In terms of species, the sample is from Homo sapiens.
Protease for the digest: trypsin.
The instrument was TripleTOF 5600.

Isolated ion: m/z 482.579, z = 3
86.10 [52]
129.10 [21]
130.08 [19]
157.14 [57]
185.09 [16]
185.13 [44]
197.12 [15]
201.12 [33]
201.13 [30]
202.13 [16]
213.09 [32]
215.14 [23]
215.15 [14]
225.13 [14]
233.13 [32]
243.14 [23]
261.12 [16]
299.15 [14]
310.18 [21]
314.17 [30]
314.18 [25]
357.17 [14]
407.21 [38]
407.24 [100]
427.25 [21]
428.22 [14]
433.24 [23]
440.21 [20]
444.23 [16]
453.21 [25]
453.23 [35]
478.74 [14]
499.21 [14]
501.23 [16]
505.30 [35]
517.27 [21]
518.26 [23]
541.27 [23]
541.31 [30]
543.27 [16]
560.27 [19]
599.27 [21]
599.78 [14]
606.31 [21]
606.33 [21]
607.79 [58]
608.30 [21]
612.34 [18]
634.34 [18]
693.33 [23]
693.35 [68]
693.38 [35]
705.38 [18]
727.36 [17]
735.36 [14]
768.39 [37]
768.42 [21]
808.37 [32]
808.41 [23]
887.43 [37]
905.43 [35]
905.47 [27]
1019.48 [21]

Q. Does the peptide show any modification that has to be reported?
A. Nope.

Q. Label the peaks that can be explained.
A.
- y2 +YK, 310.18
- y5 +AQP, 606.33
- y6 +S, 693.35
- y8 +PD, 905.43
- y8²⁺, 453.23
- y9 +N, 1019.48
- b2 +AI, 185.13
- b3 +E, 314.17
- b4 +I, 427.25
- b5 +N, 541.31
- y1-H2O, 129.10
- y4-NH3, 518.26
- y8-H2O, 887.43
- y9-H2O²⁺, 501.23
- b7-H2O, 735.36
- internal EIN, 357.17
- internal INPD, 440.21
- internal PDSAQ, 499.21
- imm. L/I, 86.10

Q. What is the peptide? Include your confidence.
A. AIEINPDSAQPYK (0.99)

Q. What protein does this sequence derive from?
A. Putative protein FAM10A4 (ST13P4, Q8IZP2), residues 170 to 182 (shared; other genes: 2).

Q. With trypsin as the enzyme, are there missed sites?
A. The peptide contains none.

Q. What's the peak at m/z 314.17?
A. The ion b3 accounts for m/z 314.17: the first 3 residues (AIE), charge 1+.

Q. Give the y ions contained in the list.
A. y2, y5, y6, y8 and y9.